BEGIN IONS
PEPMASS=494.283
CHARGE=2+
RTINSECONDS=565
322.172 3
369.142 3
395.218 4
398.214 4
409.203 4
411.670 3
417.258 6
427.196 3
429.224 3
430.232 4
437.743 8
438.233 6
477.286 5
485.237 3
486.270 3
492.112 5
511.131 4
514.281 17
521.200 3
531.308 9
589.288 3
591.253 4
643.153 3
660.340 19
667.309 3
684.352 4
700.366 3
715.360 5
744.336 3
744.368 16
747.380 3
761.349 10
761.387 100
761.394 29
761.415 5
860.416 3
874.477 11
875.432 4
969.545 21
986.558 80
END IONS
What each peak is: 417.258 [y3 +KNR] | 531.308 [y4 +N] | 660.340 [y5 +E] | 761.387 [y6 +T] | 874.477 [y7 +L] | 437.743 [y7²⁺] | 514.281 [y4-NH3] | 744.368 [y6-NH3] | 429.224 [y7-NH3²⁺] | 398.214 [b7-H2O²⁺]
Match: LLTENKNR
Certainty: near certain, 99%
Molecular formula: C41H74N14O14
Protein match: ATP-dependent zinc metalloprotease FtsH (ftsH, B8H444)
Residues: 140-147
Protein's organism: Caulobacter vibrioides
Order taken from the database: K6-R8

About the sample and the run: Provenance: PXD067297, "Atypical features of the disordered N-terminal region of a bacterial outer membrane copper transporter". The sample material stems from Caulobacter vibrioides NA1000. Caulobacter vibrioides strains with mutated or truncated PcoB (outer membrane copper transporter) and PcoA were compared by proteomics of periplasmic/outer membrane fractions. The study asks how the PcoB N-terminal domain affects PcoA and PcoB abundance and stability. Experimental condition: strain: NA1000; medium: PYE. The proteins underwent trypsin digestion. MS used: timsTOF Pro.